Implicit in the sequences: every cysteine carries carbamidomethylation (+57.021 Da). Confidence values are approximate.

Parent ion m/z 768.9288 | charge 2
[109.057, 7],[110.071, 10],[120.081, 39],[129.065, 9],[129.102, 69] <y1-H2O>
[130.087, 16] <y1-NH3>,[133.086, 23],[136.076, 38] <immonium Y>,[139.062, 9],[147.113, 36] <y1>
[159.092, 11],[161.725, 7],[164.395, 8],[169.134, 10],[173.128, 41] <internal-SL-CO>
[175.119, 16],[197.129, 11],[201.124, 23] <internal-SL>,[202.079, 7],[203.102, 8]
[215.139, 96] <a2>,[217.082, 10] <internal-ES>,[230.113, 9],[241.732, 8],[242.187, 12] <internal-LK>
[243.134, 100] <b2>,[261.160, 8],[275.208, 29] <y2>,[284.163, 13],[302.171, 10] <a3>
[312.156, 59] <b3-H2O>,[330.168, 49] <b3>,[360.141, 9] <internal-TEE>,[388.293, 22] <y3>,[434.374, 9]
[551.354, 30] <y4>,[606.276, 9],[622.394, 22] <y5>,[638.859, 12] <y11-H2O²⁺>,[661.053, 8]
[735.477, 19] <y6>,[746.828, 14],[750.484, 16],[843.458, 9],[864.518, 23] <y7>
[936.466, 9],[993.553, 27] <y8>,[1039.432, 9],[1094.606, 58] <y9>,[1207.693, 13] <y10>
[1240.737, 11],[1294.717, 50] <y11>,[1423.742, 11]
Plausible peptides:
- IESLTEELAYLKK - 0.99
PTMs: none
Elemental formula: C70H117N15O23
Calculated mass: 1535.8447 Da
Precursor mass error: -1.1 ppm
Bonds covered: 11 of 12
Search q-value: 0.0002
Protein's organism: Homo sapiens
Observed mass: 1535.843 Da
Peptide ends: one end was not made by the enzyme
Order not shown by the fragments: I1-E2

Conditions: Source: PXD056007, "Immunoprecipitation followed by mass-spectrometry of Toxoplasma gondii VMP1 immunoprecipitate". The specimen is from Toxoplasma gondii RH. Experimental condition: strain: RH TIR1; material: tachyzoites grown in human foreskin fibroblasts; genotype: parental (RHTIR1); treatment: no auxin (IAA); time: 48 h post-infection; extract: anti-HA immunoprecipitate. Digestion of the proteins employed trypsin. For these measurements the instrument was Q Exactive HF and fragmentation was done by HCD.